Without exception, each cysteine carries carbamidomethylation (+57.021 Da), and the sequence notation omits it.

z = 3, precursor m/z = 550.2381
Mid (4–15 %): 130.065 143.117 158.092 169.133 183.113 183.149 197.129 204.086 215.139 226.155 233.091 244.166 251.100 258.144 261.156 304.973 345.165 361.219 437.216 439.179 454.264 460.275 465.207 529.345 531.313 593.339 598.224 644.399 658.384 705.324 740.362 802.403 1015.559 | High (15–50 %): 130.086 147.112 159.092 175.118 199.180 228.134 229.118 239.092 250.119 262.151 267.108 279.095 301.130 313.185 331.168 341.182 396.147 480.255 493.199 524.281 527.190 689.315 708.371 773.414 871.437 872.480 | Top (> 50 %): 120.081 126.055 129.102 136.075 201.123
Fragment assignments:
mz,ion
120.081,imm F
129.102,y1-H2O
130.086,y1-NH3
147.112,y1
159.092,imm W
261.156,y2
267.108,b2
396.147,b3
527.190,b4
598.224,b5
705.324,y5
First choice: HEEMAQAFEEWNK
Conf.: 99%
Modified residues: none
Calculated monoisotopic mass: 1647.6988 Da
Precursor mass error: -3.8 ppm
Share of listed intensity explained: 24%
Protein match: 6-phosphogluconate dehydrogenase, decarboxylating (Pgd, Q9DCD0)
Location: 213-225
Protein's organism: Mus musculus

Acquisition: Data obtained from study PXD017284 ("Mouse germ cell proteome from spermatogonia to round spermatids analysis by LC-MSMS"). Material from Mus musculus was analysed. Sample details: material: male germ cells; time: round spermatids; fraction: fraction 1. Proteolysis: trypsin. The spectra come from Q Exactive HF, and fragmentation was by HCD.